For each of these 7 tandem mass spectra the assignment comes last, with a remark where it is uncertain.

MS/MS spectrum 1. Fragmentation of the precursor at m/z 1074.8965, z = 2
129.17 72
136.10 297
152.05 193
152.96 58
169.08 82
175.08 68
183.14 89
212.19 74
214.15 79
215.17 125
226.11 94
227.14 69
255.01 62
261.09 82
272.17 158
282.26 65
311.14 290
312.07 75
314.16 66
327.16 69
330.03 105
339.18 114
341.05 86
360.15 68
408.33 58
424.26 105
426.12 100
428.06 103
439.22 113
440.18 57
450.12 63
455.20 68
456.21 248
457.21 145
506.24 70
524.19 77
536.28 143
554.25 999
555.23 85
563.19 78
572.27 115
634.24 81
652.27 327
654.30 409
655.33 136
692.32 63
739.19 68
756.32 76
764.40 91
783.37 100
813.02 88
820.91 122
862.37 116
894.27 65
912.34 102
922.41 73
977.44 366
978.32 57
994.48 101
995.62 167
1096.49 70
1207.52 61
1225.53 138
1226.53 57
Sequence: no confident match

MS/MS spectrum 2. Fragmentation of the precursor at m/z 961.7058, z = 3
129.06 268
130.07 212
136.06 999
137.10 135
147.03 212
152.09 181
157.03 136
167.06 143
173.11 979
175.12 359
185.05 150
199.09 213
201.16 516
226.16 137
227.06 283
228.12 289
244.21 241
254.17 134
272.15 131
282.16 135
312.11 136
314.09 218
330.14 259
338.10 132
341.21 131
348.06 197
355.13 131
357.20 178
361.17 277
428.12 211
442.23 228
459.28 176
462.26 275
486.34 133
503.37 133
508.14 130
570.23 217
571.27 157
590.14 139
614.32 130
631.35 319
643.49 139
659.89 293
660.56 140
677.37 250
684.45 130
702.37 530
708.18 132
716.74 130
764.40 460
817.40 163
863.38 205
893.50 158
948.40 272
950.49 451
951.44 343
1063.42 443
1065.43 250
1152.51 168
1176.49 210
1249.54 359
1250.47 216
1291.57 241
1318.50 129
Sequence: SLEPESQQS(ph)SAENS(ph)PSDGESSQTWR (40%); or SLEPESQQSS(ph)AENS(ph)PSDGESSQTWR (35%); or SLEPES(ph)QQSSAENS(ph)PSDGESSQTWR (20%)
Same sequence; the site is what is uncertain.
Interpreted peaks (top candidate):
173.11  a2
175.12  y1
201.16  b2
330.14  b3
361.17  y2
462.26  y3
659.89  y12-H3PO4++
677.37  y5
764.40  y6
893.50  y7
950.49  y8
951.44  y8 isotope
1065.43  y9
1152.51  y10
1249.54  y11
1250.47  y11 isotope

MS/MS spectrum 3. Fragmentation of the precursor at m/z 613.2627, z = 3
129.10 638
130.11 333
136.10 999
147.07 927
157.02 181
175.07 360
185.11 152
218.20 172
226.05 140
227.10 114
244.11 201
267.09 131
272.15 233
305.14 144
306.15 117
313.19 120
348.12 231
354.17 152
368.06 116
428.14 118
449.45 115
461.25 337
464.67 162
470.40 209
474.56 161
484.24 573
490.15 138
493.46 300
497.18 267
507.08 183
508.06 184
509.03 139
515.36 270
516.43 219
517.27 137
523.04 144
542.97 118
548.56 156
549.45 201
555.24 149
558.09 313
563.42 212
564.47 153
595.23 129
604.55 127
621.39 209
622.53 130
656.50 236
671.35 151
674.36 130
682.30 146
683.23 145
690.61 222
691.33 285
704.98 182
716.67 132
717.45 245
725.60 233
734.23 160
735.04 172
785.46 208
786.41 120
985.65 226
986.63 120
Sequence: SSSS(ph)S(ph)QESLNRPLSAK (20%); or SSS(ph)SS(ph)QESLNRPLSAK (20%); or SS(ph)SSS(ph)QESLNRPLSAK (15%); or S(ph)SSSS(ph)QESLNRPLSAK (10%)
Same sequence; the site is what is uncertain.
Interpreted peaks (top candidate):
129.10  y1-H2O
147.07  y1
157.02  b2-H2O
175.07  b2
218.20  y2
244.11  b3-H2O
305.14  y3
484.24  y9-H2O++
493.46  y9++
515.36  y5
558.09  y10++
656.50  y12-H3PO4++
671.35  y6
785.46  y7
786.41  y7 isotope
985.65  y9
986.63  y9 isotope

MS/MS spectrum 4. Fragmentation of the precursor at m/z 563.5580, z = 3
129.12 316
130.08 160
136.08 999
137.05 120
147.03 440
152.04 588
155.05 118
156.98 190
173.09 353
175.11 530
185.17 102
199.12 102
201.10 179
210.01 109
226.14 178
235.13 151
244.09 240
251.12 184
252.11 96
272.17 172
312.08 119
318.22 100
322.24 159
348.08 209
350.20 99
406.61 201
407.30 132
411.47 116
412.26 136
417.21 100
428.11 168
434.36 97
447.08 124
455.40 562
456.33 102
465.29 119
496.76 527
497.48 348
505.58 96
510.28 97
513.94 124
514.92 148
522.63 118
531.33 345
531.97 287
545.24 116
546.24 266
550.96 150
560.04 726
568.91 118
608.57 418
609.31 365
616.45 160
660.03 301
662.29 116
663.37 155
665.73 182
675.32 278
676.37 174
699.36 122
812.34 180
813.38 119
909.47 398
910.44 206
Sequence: SSSLGS(ph)T(ph)PHEELER (35%); or SS(ph)SLGST(ph)PHEELER (25%); or S(ph)SSLGST(ph)PHEELER (20%); or SSS(ph)LGST(ph)PHEELER (5%)
Same sequence; the site is what is uncertain.
Interpreted peaks (top candidate):
147.03  a2
175.11  y1 or b2
244.09  b3-H2O
417.21  y3
455.40  y7++
496.76  y8-H3PO4++
531.33  precursor-H3PO4+++
546.24  y4
675.32  y5
812.34  y6
813.38  y6 isotope
909.47  y7
910.44  y7 isotope

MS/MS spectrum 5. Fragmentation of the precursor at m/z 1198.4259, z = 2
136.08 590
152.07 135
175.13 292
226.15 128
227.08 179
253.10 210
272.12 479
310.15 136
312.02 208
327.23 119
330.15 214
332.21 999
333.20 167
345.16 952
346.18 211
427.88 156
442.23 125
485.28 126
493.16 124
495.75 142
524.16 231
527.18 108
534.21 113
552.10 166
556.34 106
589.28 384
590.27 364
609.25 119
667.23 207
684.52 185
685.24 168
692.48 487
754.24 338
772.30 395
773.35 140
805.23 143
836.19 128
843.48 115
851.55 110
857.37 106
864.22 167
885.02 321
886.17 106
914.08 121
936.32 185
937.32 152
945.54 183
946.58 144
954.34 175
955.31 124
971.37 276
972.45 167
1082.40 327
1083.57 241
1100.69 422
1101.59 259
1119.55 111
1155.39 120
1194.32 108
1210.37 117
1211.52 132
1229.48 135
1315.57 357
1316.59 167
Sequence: EDSTHDSLSQES(ph)ES(ph)DEDGIR (98%)
Interpreted peaks:
175.13  y1
227.08  b2-H2O
327.23  y3-H2O
332.21  b3
345.16  y3
442.23  y4-H2O
552.10  b5-H2O
589.28  y5
667.23  b6-H2O
685.24  b6
754.24  b7-H2O
772.30  b7
857.37  a8
914.08  y15++
954.34  b9-H2O
955.31  b9-H2O isotope
1082.40  b10-H2O
1083.57  b10-H2O isotope
1100.69  b10
1101.59  b10 isotope
1211.52  b11-H2O
1229.48  b11

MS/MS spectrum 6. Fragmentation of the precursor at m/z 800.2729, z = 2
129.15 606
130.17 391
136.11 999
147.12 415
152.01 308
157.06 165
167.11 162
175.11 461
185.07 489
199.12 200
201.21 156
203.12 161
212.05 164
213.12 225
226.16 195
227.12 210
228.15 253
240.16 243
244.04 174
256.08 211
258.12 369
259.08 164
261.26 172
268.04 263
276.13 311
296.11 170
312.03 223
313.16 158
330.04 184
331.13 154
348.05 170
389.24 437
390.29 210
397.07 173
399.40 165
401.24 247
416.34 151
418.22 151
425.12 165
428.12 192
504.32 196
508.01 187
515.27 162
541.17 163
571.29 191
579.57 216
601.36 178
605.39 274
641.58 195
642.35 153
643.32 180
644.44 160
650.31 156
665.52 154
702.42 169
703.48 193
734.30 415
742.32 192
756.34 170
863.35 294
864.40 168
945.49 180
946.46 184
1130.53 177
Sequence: DSAS(ph)S(ph)EEETDLEK (80%); or DS(ph)AS(ph)SEEETDLEK (10%); or DS(ph)ASS(ph)EEETDLEK (10%)
Same sequence; the site is what is uncertain.
Interpreted peaks (top candidate):
129.15  y1-H2O
147.12  y1
175.11  a2
185.07  b2-H2O
203.12  b2
256.08  b3-H2O
258.12  y2-H2O
276.13  y2
389.24  y3
504.32  y4
605.39  y5
734.30  y6
863.35  y7
864.40  y7 isotope

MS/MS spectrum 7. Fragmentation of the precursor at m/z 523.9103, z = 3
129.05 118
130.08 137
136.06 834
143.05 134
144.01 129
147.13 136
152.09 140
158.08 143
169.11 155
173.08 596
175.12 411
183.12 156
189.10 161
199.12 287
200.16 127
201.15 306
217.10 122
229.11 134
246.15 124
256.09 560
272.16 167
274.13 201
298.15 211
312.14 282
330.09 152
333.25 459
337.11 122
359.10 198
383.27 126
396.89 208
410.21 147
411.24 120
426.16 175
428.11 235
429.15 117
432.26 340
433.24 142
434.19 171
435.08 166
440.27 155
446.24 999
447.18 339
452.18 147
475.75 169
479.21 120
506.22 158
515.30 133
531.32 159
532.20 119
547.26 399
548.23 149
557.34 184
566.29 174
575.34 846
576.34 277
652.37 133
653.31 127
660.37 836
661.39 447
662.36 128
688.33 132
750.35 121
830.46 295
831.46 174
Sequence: SLSS(ph)PTDNLELSAR (65%); or SLS(ph)SPTDNLELSAR (15%); or SLSSPT(ph)DNLELSAR (10%)
Same sequence; the site is what is uncertain.
Interpreted peaks (top candidate):
158.08  y1-NH3
173.08  a2
175.12  y1
183.12  b2-H2O
201.15  b2
229.11  y2-NH3
246.15  y2
333.25  y3
446.24  y4
447.18  y4 isotope
557.34  y5-H2O
575.34  y5
576.34  y5 isotope
688.33  y6

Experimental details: Sample organism: Mus musculus. The mass spectrometer used for acquisition was Orbitrap Fusion Lumos. Fragment masses are of low resolution, good to about 0.5 m/z.